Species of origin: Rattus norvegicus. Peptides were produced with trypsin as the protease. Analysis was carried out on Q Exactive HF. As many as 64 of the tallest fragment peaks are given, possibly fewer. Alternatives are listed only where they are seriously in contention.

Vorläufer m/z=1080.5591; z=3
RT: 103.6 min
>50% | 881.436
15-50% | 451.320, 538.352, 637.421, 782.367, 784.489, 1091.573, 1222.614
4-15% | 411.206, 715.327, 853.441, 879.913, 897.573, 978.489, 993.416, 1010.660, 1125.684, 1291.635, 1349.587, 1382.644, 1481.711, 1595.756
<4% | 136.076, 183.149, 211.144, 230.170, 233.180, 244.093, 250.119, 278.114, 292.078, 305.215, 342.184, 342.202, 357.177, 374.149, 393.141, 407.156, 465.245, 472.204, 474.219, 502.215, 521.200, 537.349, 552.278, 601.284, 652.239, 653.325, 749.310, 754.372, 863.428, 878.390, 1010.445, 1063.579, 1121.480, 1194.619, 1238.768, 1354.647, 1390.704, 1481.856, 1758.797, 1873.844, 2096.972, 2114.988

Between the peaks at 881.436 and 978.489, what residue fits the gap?
Delta = 97.053; match: proline (P) (residue mass 97.053).

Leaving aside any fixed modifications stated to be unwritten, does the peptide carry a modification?
Yes, report a TMTpro tag on the N-terminus, carbamidomethylation on C1, carbamidomethylation on C9 and a TMTpro tag on K22.

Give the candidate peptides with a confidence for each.
(+304.21)-C(+57.02)STEVPLMC(+57.02)VNYDQLDLLFVSK(+304.21) 99%

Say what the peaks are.
136.076 imm(Y)
183.149 internal PL-CO
211.144 internal PL
244.093 internal DQ
250.119 internal NY-CO
278.114 internal NY
292.078 internal MC(+57.02)
305.215 whole tag
342.184 internal PLM
342.202 internal LDL
357.177 internal DQL
374.149 internal C(+57.02)VN
393.141 internal NYD
407.156 internal YDQ
451.320 y1
465.245 b1
472.204 internal DQLD
502.215 internal PLMC(+57.02)
521.200 internal NYDQ
538.352 y2
552.278 b2
601.284 internal PLMC(+57.02)V
637.421 y3
653.325 b3
715.327 internal PLMC(+57.02)VN
754.372 a4
782.367 b4
784.489 y4
853.441 a5
863.428 b5-H2O
881.436 b5
897.573 y5
978.489 b6
1010.660 y6
1063.579 a7
1091.573 b7
1125.684 y7
1194.619 a8
1222.614 b8
1238.768 y8
1354.647 a9
1382.644 b9
1481.711 b10
1481.856 y10
1595.756 b11
1873.844 b13
2096.972 b15-H2O
2114.988 b15

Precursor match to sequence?
Referenced to the computed m/z of 1080.5597, the error is -0.6 ppm.

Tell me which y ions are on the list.
y1, y2, y3, y4, y5, y6, y7, y8 and y10.

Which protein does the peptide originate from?
non-specific serine/threonine protein kinase (Braf, A0ABK0LDY4), residues 288 to 309.

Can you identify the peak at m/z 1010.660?
m/z: 1010.660 | Ion: y6 | Description: the last 6 residues (LLFVSK), charge 1+